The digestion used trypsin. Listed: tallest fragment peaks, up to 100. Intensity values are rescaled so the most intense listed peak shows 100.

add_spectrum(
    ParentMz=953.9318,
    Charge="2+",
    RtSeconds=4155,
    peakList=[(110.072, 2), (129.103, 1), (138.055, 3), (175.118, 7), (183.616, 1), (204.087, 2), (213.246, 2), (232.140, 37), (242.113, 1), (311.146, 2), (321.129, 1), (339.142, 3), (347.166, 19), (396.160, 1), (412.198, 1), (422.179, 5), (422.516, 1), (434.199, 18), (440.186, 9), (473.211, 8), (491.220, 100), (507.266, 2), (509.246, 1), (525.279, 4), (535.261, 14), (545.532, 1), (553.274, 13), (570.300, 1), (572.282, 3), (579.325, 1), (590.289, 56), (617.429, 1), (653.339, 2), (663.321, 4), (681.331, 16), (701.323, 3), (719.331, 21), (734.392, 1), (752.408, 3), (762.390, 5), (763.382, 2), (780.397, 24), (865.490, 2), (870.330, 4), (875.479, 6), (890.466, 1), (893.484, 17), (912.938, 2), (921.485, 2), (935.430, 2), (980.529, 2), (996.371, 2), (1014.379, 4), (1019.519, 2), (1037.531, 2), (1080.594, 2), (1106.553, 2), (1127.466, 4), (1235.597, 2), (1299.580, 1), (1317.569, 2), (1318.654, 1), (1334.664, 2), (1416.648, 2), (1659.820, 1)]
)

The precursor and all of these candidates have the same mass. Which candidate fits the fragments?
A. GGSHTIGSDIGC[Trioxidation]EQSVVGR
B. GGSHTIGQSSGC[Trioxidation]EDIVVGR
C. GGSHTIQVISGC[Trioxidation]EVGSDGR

Selected: C, GGSHTIQVISGC[Trioxidation]EVGSDGR. b and y ions matched: 5 for A, 5 for B and 19 for C.

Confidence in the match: good
Annotated peaks:
110.072	H immonium
175.118	y1
232.140	y2
311.146	a4
321.129	b4-H2O
339.142	b4
347.166	y3
422.179	b5-H2O
434.199	y4
440.186	b5
473.211	y5-H2O
491.220	y5
525.279	a6
535.261	b6-H2O
553.274	b6
572.282	y6-H2O
590.289	y6
653.339	a7
663.321	b7-H2O
681.331	b7
701.323	y7-H2O
719.331	y7
752.408	a8
762.390	b8-H2O
763.382	b8-NH3
780.397	b8
865.490	a9
870.330	y8
875.479	b9-H2O
893.484	b9
996.371	y10-H2O
1014.379	y10
1019.519	b11-H2O
1037.531	b11
1127.466	y11
1317.569	b13
1416.648	b14